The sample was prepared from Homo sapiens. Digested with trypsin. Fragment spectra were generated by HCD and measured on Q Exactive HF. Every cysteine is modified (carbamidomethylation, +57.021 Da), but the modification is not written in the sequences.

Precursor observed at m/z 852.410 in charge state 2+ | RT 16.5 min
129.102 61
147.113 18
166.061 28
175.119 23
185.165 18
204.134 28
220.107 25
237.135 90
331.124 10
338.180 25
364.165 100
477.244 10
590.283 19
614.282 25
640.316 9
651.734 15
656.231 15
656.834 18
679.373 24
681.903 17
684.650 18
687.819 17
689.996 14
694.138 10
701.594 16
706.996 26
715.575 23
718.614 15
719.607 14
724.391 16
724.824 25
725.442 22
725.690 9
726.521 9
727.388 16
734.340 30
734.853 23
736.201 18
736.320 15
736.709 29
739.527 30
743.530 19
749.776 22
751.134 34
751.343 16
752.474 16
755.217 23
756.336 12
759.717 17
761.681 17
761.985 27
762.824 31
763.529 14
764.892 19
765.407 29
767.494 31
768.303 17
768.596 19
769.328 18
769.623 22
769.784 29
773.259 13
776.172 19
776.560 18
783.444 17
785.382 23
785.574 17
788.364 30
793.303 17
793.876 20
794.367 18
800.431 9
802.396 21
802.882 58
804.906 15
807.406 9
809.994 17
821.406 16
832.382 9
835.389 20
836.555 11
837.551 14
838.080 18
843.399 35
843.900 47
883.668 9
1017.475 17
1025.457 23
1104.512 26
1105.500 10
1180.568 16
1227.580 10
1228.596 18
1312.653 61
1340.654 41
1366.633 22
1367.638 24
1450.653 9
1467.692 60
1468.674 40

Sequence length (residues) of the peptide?
15 amino acid residues.

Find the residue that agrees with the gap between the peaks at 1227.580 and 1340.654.
The two peaks differ by 113.074; this matches leucine or isoleucine (L/I), residue mass 113.084.

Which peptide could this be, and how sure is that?
VHTGQRPFSCGICGK [0.99]

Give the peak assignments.
147.113 = y1, 204.134 = y2, 364.165 = y3, 477.244 = y4, 1025.457 = y9, 1366.633 = y12, 1467.692 = y13, 734.340 = y13²⁺, 802.882 = y14²⁺, 237.135 = b2, 338.180 = b3, 679.373 = b6, 1227.580 = b11, 614.282 = b11²⁺, 1340.654 = b12, 129.102 = y1-H2O, 1450.653 = y13-NH3, 793.876 = y14-H2O²⁺, 794.367 = y14-NH3²⁺, 1312.653 = a12, 843.399 = parent-H2O²⁺, 843.900 = parent-NH3²⁺, 1367.638 = y12 iso1

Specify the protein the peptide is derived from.
Zinc finger protein 768 (ZNF768, Q9H5H4), residues 394 to 408.

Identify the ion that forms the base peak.
m/z 364.165 = y3; the last 3 residues (CGK), charge 1+.

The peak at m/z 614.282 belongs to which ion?
The peak at m/z 614.282 belongs to b11²⁺, i.e. the first 11 residues (VHTGQRPFSCG), charge 2+.